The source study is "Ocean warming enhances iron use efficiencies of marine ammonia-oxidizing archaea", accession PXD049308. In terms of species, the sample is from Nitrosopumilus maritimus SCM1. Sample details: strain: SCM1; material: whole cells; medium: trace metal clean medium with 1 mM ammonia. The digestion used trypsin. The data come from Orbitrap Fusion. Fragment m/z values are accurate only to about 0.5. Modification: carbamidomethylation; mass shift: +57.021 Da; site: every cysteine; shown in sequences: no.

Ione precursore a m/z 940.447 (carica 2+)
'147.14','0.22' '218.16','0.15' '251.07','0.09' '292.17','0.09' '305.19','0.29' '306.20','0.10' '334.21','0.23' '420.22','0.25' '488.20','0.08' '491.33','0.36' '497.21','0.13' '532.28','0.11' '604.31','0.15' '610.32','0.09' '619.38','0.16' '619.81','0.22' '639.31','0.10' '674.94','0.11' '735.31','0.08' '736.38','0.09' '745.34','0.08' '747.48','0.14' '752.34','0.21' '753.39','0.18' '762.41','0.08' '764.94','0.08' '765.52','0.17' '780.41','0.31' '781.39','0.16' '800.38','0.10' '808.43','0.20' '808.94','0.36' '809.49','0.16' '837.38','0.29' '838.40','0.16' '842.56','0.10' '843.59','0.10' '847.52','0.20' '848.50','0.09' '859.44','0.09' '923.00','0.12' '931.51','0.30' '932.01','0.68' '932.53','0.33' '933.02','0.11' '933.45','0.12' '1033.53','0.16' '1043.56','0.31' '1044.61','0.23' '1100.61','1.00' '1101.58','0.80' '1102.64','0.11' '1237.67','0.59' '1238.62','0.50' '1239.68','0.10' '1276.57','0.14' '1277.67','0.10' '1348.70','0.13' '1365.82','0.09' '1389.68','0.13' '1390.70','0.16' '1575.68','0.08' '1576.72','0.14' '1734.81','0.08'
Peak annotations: 147.14 is y1, 218.16 is y2, 305.19 is y3, 334.21 is b3-H2O, 420.22 is y4, 491.33 is y5, 497.21 is b4-H2O, 604.31 is y6, 619.38 is y12++, 752.34 is a6, 762.41 is b6-H2O, 764.94 is y14++, 780.41 is b6, 781.39 is b6 M+1, 808.43 is y15++, 837.38 is b7, 838.40 is b7 M+1, 847.52 is y8, 848.50 is y8 M+1, 931.51 is p-H2O++, 1033.53 is b9, 1043.56 is y10, 1044.61 is y10 M+1, 1100.61 is y11, 1101.58 is y11 M+1, 1237.67 is y12, 1238.62 is y12 M+1, 1276.57 is b11, 1277.67 is b11 M+1, 1348.70 is y13-NH3, 1365.82 is y13, 1389.68 is b12, 1575.68 is b14
Leading candidate: YTSYQHGPVNEIADSAK (99%)
Elemental formula: C82H122N22O29
Backbone bonds with an ion: 13 of 16
Observed mass: 1878.879 Da